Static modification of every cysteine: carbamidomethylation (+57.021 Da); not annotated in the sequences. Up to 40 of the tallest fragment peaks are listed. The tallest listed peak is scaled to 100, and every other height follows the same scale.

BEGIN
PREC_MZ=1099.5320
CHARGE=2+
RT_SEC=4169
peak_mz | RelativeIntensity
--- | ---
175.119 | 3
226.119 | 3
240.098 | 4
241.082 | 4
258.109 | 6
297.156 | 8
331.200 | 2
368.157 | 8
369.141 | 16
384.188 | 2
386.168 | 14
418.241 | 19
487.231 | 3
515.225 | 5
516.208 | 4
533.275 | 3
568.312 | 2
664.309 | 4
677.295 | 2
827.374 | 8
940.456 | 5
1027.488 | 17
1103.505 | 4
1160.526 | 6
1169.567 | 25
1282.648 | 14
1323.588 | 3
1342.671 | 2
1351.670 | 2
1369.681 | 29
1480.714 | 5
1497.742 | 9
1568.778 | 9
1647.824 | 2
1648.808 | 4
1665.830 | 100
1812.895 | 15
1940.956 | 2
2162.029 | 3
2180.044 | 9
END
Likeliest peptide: QEQFPAQSLAASLYMDSGVR
Chance of being right: 0.99
PTMs: none
Chemical formula: C95H148N26O32S
Mass error: +0.9 ppm
Explained intensity: 90%
Backbone bonds with an ion: 14 of 19
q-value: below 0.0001
Source protein: Tyrosine phenol-lyase (tpl, A0A0B7GY79)
Protein positions: 364-383
Precursor neutral mass: 2197.049 Da
Peak identities: y1 at 175.119; b2-H2O at 240.098; b2-NH3 at 241.082; b2 at 258.109; internal-PAQ at 297.156; b3-H2O at 368.157; b3-NH3 at 369.141; internal-PAQS at 384.188; b3 at 386.168; y4 at 418.241; b4-H2O at 515.225; b4-NH3 at 516.208; internal-PAQSLA at 568.312; y6 at 664.309; y7 at 827.374; y8 at 940.456; y9 at 1027.488; y11 at 1169.567; y12 at 1282.648; y13-H2O at 1351.670; y13 at 1369.681; y14-NH3 at 1480.714; y14 at 1497.742; y15 at 1568.778; y16-H2O at 1647.824; y16-NH3 at 1648.808; y16 at 1665.830; y17 at 1812.895; y18 at 1940.956

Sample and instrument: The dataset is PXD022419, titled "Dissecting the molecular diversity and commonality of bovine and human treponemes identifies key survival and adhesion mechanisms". Recorded for this sample: organism: Treponema phagedenis; material: cell pellet. The peptides result from digestion with trypsin. Measured on Q Exactive.